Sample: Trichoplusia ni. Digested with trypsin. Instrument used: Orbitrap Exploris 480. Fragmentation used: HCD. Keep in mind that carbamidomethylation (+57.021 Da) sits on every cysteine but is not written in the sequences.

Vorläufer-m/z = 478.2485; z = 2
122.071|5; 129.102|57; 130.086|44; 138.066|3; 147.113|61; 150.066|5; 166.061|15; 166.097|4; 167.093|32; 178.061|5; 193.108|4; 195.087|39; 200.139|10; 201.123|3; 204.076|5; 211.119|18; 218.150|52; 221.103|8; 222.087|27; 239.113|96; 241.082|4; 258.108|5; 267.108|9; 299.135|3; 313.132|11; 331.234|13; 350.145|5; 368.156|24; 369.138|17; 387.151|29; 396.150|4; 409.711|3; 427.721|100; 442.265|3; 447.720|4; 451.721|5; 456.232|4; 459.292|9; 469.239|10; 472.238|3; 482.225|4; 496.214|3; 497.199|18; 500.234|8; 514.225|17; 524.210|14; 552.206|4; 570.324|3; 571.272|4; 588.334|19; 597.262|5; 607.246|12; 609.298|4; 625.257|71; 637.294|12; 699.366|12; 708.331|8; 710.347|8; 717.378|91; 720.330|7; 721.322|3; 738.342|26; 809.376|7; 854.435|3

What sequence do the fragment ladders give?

The precursor, m/z 478.2485 with charge state 2+, has neutral mass 954.482 Da.

y series, C-terminal residue first, counted from water plus a proton (19.018):
y1 147.113: +128.095 = K
y2 218.150: +71.037 = A
y3 331.234: +113.084 = L/I
y4 459.292: +128.058 = Q
y5 588.334: +129.042 = E
y6 717.378: +129.044 = E
y7 854.435: +137.057 = H
Intact peptide (MH+) less the final y ion: 101.05 = T

b series | from N-terminus | start H+ (1.007):
b2 239.113: +238.106 = a mass that would fit H + T
b3 368.156: +129.043 = E
b4 497.199: +129.043 = E
b5 625.257: +128.058 = Q
b6 738.342: +113.085 = L/I
b7 809.376: +71.034 = A
What is left from the last b ion to MH+ less water: 128.10 = K

The peptide assignment is THEEQIAK, for which the calculated mass is 954.477 Da. The ladders do not distinguish L from I.

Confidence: 90%
Fragment assignments:
y1 147.113
y2 218.150
y3 331.234
y4 459.292
y5 588.334
y6 717.378
y7 854.435
y7(2+) 427.721
b2 239.113
b3 368.156
b4 497.199
b5 625.257
b5(2+) 313.132
b6 738.342
b7 809.376
y1-H2O 129.102
y1-NH3 130.086
y2-H2O 200.139
y2-NH3 201.123
y4-NH3 442.265
y5-H2O 570.324
y6-H2O 699.366
b2-H2O 221.103
b3-H2O 350.145
b5-H2O 607.246
b6-H2O 720.330
a2 211.119
a5 597.262
a6 710.347
prec-H2O(2+) 469.239
internal-EQ 258.108
internal-HE 267.108
internal-EEQ-H2O 369.138
internal-EEQ 387.151
internal-HEE 396.150
internal-EEQI 500.234
internal-HEEQ 524.210